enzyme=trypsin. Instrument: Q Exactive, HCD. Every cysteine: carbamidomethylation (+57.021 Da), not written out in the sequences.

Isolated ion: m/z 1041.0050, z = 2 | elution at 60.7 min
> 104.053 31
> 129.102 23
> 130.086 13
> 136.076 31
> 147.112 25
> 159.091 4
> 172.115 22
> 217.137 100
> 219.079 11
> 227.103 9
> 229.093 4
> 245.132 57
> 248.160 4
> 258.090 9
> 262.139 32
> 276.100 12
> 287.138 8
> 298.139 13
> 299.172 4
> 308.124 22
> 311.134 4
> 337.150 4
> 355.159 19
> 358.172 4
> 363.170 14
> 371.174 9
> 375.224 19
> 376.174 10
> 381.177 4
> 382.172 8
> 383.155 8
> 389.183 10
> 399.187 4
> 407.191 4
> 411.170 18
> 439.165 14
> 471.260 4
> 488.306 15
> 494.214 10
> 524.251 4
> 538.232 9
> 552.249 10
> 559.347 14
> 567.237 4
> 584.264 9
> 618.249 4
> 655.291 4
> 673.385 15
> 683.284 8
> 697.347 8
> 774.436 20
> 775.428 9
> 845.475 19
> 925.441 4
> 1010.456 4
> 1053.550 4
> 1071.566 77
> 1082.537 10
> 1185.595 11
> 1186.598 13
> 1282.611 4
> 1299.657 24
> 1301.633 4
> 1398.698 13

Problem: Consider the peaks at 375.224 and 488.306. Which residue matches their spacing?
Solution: The gap comes to 113.082. The residue that fits is leucine or isoleucine (L/I), residue mass 113.084.

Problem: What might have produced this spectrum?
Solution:
- MIMSGYVNNPEATNALIDK: 0.99

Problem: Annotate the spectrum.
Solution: 147.112 y1+, 262.139 y2+, 375.224 y3+, 488.306 y4+, 559.347 y5+, 673.385 y6+, 774.436 y7+, 845.475 y8+, 1071.566 y10+, 1185.595 y11+, 1299.657 y12+, 1398.698 y13+, 245.132 b2+, 376.174 b3+, 683.284 b6+, 1010.456 b9+, 129.102 y1-H2O+, 130.086 y1-NH3+, 1053.550 y10-H2O+, 1282.611 y12-NH3+, 217.137 a2+, 655.291 a6+, 219.079 internal MS, 227.103 internal PE, 229.093 internal NN, 258.090 internal MSG-H2O, 276.100 internal MSG, 298.139 internal PEA, 299.172 internal NAL, 308.124 internal SGY, 358.172 internal ATNA, 389.183 internal IMSG, 399.187 internal PEAT, 407.191 internal SGYV, 439.165 internal MSGY, 584.264 internal PEATNA, 104.053 immonium M, 136.076 immonium Y, 1186.598 y11+ 13C

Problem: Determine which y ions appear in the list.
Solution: y1, y2, y3, y4, y5, y6, y7, y8, y10, y11, y12 and y13.

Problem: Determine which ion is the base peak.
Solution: Peak at m/z 217.137, assigned a2+: the first 2 residues (MI), charge 1+, minus CO.

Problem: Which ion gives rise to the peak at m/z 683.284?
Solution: m/z: 683.284 | Ion: b6+ | Description: the first 6 residues (MIMSGY), charge 1+

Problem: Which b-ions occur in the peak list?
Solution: b2, b3, b6 and b9.